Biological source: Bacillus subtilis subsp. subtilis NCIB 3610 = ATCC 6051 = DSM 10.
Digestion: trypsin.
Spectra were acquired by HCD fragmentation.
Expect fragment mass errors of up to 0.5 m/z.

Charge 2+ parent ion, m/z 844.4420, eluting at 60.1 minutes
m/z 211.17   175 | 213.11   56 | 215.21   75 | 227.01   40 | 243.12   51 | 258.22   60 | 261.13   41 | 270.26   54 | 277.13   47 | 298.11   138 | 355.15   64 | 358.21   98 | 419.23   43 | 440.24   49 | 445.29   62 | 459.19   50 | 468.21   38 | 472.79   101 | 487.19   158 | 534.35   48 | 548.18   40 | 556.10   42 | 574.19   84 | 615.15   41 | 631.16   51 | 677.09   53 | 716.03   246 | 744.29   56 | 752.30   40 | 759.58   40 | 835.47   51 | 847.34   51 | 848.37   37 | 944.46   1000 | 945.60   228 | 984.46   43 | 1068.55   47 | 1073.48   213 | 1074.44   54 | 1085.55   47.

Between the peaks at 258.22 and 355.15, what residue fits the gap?
The gap is 96.93, which matches proline (P), residue mass 97.05.

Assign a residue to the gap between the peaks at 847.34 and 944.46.
Difference 97.12, in line with proline (P) (residue mass 97.05).

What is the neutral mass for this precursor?
Mass (neutral) 1686.869 Da, computed as (m/z − 1.00728) × 2.

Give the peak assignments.
y_3 +LMR at 419.23 | y_4 +E at 548.18 | y_7 +GLE at 847.34 | y_8 +P at 944.46 | y_8 2+ at 472.79 | y_9 +E at 1073.48 | y_12 2+ +PIF at 716.03 | y_13 2+ +S at 759.58 | b_3 +GIS at 258.22 | b_4 +P at 355.15 | b_5 +I at 468.21 | b_7 +FE at 744.29 | a_5 at 440.24 | p-H2O 2+ at 835.47 | y_8 isotope at 945.60 | y_9 isotope at 1074.44

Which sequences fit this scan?
GISPIFEPGLEELMR, probability 99%